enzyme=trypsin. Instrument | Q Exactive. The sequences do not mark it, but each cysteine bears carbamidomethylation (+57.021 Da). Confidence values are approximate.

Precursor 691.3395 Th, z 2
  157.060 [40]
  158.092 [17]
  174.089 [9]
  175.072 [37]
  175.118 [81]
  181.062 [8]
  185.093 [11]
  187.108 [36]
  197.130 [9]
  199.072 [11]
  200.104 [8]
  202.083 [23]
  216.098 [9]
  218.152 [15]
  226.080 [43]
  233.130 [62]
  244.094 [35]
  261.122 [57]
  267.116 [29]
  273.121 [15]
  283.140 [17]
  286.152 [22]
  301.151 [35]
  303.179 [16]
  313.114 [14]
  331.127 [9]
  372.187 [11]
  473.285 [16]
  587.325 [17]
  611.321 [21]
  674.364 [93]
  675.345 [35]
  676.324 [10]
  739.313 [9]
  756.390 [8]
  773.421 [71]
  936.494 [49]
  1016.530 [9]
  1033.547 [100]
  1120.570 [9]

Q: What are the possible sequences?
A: SSSSPYVSNAVQR, 0.99

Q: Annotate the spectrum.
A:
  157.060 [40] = b2-H2O+
  158.092 [17] = y1-NH3+
  174.089 [9] = internal SN-CO
  175.072 [37] = b2+
  175.118 [81] = y1+
  181.062 [8] = ?
  185.093 [11] = internal SP
  187.108 [36] = internal VS
  197.130 [9] = ?
  199.072 [11] = ?
  200.104 [8] = ?
  202.083 [23] = internal SN
  216.098 [9] = ?
  218.152 [15] = ?
  226.080 [43] = ?
  233.130 [62] = internal PY-CO
  244.094 [35] = b3-H2O+
  261.122 [57] = internal PY
  267.116 [29] = ?
  273.121 [15] = internal SNA
  283.140 [17] = internal VSN-H2O
  286.152 [22] = y2-NH3+
  301.151 [35] = internal VSN
  303.179 [16] = y2+
  313.114 [14] = ?
  331.127 [9] = b4-H2O+
  372.187 [11] = internal VSNA
  473.285 [16] = y4+
  587.325 [17] = y5+
  611.321 [21] = ?
  674.364 [93] = y6+
  675.345 [35] = ?
  676.324 [10] = ?
  739.313 [9] = ?
  756.390 [8] = y7-NH3+
  773.421 [71] = y7+
  936.494 [49] = y8+
  1016.530 [9] = y9-NH3+
  1033.547 [100] = y9+
  1120.570 [9] = y10+

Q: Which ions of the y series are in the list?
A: y1, y2, y4, y5, y6, y7, y8, y9 and y10.